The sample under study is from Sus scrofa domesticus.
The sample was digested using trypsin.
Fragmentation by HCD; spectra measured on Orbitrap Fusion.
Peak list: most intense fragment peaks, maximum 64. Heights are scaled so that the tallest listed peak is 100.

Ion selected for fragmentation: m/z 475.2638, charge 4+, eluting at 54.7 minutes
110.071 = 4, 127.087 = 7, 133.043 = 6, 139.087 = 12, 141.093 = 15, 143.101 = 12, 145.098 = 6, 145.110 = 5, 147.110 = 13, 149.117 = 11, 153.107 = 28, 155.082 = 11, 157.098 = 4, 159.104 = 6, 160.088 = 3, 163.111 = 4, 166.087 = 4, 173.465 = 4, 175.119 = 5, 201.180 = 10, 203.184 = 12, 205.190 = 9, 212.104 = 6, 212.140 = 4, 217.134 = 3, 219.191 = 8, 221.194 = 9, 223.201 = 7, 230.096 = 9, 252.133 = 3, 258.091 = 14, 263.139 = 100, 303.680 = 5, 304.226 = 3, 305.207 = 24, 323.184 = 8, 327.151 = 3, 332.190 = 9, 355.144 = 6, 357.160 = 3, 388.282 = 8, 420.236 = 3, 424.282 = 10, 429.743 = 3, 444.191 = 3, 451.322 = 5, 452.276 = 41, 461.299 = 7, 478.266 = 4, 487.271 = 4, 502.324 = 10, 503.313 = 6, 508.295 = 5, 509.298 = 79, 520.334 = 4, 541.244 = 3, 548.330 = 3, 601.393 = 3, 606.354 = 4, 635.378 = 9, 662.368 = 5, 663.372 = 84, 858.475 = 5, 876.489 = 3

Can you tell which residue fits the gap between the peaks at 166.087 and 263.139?
Subtraction gives 97.052, which matches the residue mass of proline (P) (97.053).

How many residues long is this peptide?
The peptide has 12 residues.

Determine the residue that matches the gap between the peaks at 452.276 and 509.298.
The residue matching the gap of 57.022 is glycine (G), residue mass 57.021.

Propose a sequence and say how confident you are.
1. (+304.21)-FGPGPPC(+57.02)VSK(+304.21)PF, probability 99%

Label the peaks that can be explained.
166.087 is y1, 263.139 is y2, 452.276 is b1, 509.298 is b2, 606.354 is b3, 663.372 is b4, 858.475 is b11-NH3 2+, 424.282 is a1, 635.378 is a4, 127.087 is int(GP-CO), 155.082 is int(GP), 212.104 is int(GPG), 230.096 is int(PC(+57.02)-CO), 252.133 is int(PGP), 258.091 is int(PC(+57.02)), 355.144 is int(PPC(+57.02)), 357.160 is int(PC(+57.02)V), 444.191 is int(PC(+57.02)VS), 502.324 is int(SK(+304.21)-H2O), 520.334 is int(SK(+304.21)), 541.244 is int(PPC(+57.02)VS), 876.489 is int(PC(+57.02)VSK(+304.21)), 133.043 is immonium C(cam)